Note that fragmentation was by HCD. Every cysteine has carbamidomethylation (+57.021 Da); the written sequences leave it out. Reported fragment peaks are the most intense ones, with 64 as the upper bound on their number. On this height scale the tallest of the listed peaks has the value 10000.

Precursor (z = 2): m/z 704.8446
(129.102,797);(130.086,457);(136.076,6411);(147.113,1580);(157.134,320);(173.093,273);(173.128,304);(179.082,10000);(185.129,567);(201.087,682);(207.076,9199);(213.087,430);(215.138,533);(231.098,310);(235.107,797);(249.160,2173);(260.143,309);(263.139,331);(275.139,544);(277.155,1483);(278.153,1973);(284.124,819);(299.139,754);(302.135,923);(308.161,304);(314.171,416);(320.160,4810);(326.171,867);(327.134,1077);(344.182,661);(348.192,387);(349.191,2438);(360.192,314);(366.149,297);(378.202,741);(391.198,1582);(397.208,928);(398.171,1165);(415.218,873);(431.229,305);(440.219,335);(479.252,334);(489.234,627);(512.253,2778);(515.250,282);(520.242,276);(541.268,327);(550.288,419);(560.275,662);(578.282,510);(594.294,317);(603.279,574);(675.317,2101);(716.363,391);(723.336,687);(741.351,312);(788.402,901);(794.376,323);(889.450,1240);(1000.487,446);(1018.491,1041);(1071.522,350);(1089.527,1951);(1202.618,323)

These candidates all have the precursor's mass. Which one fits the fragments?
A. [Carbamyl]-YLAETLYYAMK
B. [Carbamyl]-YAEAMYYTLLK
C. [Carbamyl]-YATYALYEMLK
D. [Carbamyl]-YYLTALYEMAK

Choice A, [Carbamyl]-YLAETLYYAMK. b and y ions with a match: 14 for A, 3 for B, 3 for C and 4 for D.

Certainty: almost certain
Fragment assignments:
129.102	y1-H2O
130.086	y1-NH3
136.076	imm(Y)
147.113	y1
157.134	internal LA-CO
173.093	internal AE-CO
179.082	a1
185.129	internal LA
201.087	internal AE
207.076	b1
213.087	internal ET-H2O
215.138	internal TL
231.098	internal ET
235.107	internal YA
249.160	internal LY-CO
260.143	y2-H2O
277.155	internal LY
278.153	y2
284.124	internal AET-H2O
299.139	internal YY-CO
302.135	internal AET
314.171	internal LAE
320.160	b2
326.171	internal ETL-H2O
327.134	internal YY
344.182	internal ETL
349.191	y3
360.192	internal TLY-H2O
366.149	internal YAM
378.202	internal TLY
391.198	b3
398.171	internal YYA
415.218	internal LAET
440.219	internal LYY
512.253	y4
520.242	b4
541.268	internal TLYY
603.279	b5-H2O
675.317	y5
716.363	b6-H2O
788.402	y6
889.450	y7
1000.487	y8-H2O
1018.491	y8
1071.522	y9-H2O
1089.527	y9
1202.618	y10